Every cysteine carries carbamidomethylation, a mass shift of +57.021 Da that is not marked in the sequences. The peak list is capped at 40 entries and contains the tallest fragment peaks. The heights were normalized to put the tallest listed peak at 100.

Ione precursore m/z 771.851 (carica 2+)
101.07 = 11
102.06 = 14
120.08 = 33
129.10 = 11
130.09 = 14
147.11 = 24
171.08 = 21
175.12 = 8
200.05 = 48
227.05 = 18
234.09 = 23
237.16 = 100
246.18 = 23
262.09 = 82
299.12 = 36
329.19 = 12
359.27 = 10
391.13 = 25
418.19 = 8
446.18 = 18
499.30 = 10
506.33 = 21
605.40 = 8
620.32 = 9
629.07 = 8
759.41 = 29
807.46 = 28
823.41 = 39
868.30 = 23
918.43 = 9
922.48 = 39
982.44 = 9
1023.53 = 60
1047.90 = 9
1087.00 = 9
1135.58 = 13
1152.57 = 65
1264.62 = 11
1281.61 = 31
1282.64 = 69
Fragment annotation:
- 147.11: y1
- 246.18: y2
- 359.27: y3
- 506.33: y4
- 605.40: y5
- 807.46: y7
- 922.48: y8
- 1023.53: y9
- 1152.57: y10
- 1281.61: y11
- 262.09: b2
- 391.13: b3
- 129.10: y1-H2O
- 130.09: y1-NH3
- 234.09: a2
- 102.06: immonium E
- 120.08: immonium F
First choice: TCEETDSDVFLVK
How sure: 0.99
Also possible: none found
Chemical formula: C65H103N15O26S
Calculated monoisotopic mass: 1541.6919 Da
Share of listed intensity explained: 49%
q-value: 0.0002
Precursor neutral mass: 1541.687 Da

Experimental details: The sample originates from Drosophila melanogaster. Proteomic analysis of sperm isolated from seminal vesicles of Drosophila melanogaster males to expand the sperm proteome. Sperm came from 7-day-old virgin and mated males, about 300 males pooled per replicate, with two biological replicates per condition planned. The proteins were cleaved with trypsin. Measurements were performed with Q Exactive as the instrument.